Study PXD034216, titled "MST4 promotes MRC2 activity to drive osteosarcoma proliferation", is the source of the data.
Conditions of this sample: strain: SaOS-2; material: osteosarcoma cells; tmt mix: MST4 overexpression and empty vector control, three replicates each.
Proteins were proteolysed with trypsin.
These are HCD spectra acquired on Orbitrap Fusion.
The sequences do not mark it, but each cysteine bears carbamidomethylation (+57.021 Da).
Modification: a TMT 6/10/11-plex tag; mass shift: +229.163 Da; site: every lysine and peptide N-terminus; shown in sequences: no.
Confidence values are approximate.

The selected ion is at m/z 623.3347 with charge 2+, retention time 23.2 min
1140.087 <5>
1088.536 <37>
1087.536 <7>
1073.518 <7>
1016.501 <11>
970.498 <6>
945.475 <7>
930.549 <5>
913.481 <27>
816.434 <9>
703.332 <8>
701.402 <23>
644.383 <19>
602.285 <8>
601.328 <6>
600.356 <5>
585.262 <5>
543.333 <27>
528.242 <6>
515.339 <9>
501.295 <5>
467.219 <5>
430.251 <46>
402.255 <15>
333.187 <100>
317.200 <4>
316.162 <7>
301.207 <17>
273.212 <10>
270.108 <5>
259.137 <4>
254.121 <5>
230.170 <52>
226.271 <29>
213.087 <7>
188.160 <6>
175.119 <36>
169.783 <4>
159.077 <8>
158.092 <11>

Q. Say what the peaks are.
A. y1 +R 175.119, y3 +GT 333.187, y6 +GPD 602.285, y7 +T 703.332, y8 +I 816.434, y9 +E 945.475, b1 +A 301.207, b2 +E 430.251, b3 +I 543.333, b4 +T 644.383, b5 +G 701.402, b7 +PD 913.481, b8 +G 970.498, y1-NH3 158.092, y2-NH3 259.137, y3-NH3 316.162, y5-NH3 528.242, y6-NH3 585.262, a1 273.212, a2 402.255, a3 515.339, internal-TG 159.077, internal-PD 213.087, internal-GPD 270.108, whole tag 230.170

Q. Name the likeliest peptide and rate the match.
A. {"AEITGPDGTR": 0.99}

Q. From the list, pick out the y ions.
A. y1, y3, y6, y7, y8 and y9.